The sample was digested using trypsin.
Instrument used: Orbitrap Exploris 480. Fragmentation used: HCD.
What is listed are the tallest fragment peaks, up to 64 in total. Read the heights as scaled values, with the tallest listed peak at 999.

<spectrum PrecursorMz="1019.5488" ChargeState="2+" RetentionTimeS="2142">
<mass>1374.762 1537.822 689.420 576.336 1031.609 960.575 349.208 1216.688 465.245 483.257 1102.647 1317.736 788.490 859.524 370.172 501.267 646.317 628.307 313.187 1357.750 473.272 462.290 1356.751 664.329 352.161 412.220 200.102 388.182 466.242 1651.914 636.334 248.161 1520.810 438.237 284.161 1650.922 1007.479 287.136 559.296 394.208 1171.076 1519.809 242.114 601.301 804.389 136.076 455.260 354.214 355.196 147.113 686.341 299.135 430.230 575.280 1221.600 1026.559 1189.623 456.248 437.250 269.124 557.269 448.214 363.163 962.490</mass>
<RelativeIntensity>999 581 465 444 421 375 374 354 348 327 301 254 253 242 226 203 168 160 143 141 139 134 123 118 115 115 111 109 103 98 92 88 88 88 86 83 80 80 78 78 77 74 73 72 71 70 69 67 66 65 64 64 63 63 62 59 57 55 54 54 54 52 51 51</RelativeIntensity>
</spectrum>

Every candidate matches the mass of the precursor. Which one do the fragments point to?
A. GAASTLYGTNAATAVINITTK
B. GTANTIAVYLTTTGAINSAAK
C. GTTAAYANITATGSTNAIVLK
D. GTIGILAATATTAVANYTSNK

(A)
b and y ions with a match: 21 for A, 1 for B, 1 for C and 1 for D.

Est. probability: 99%
Peaks accounted for: 136.076 is imm(Y) | 147.113 is y1+ | 200.102 is b3+ | 248.161 is y2+ | 269.124 is b4-H2O+ | 287.136 is b4+ | 349.208 is y3+ | 370.172 is b5-H2O+ | 388.182 is b5+ | 430.230 is int. NITT | 462.290 is y4+ | 473.272 is a6+ | 483.257 is b6-H2O+ | 501.267 is b6+ | 576.336 is y5+ | 636.334 is a7+ | 646.317 is b7-H2O+ | 664.329 is b7+ | 689.420 is y6+ | 788.490 is y7+ | 804.389 is b9-H2O+ | 859.524 is y8+ | 960.575 is y9+ | 1007.479 is b11+ | 1031.609 is y10+ | 1102.647 is y11+ | 1216.688 is y12+ | 1317.736 is y13+ | 1356.751 is y14-H2O+ | 1357.750 is y14-H2O+ iso1 | 1374.762 is y14+ | 1519.809 is y15-H2O+ | 1520.810 is y15-H2O+ iso1 | 1537.822 is y15+